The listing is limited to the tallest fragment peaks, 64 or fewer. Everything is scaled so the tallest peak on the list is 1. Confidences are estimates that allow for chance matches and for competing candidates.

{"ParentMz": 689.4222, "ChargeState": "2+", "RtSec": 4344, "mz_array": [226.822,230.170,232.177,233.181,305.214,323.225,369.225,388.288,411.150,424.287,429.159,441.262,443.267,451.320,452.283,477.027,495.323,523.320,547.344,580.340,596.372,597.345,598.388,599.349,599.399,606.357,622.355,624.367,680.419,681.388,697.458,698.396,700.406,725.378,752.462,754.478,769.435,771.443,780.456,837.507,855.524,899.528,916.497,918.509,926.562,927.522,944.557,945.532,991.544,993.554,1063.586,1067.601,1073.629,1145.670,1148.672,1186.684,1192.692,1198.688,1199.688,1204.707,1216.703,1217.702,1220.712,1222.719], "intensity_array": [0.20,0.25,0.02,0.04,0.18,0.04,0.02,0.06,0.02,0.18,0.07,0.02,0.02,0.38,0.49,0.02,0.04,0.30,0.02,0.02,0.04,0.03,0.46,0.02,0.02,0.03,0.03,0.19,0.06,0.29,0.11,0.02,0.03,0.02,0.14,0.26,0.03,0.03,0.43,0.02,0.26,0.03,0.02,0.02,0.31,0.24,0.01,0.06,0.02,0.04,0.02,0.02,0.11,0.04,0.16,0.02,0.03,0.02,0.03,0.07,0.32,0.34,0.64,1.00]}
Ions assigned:
305.214	intact tag
424.287	a1
451.320	y1
452.283	b1
495.323	a2
523.320	b2
596.372	a3
598.388	y2
606.357	b3-H2O
624.367	b3
680.419	prec-H2O 2+
681.388	b4
697.458	y3
752.462	a5
754.478	y4
780.456	b5
837.507	y5-H2O
855.524	y5
899.528	a6
926.562	y6
927.522	b6
Interpretation: (tmtpro)-FATGVFK(tmtpro)
ID confidence: almost certain, 99%
Elemental formula: C54[13C]14H106N10[15N]4O15
Calculated monoisotopic mass: 1376.8313 Da
Precursor error: -1.1 ppm
Explained intensity: 53%
Protein: Lipoprotein (Bd3380, Q6MI02)
Location: 227-233
Measured neutral mass: 1376.830 Da

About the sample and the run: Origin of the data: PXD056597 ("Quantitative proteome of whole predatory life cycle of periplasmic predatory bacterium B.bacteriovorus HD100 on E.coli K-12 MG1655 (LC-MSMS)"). Sampled organism(s): Bdellovibrio bacteriovorus HD100. Sample conditions: strain: HD100 and K-12 MG1655; material: cell pellet; genotype: wild type; medium: Ca/HEPES buffer. Digestion of the proteins employed trypsin. Measured on Orbitrap Fusion Lumos.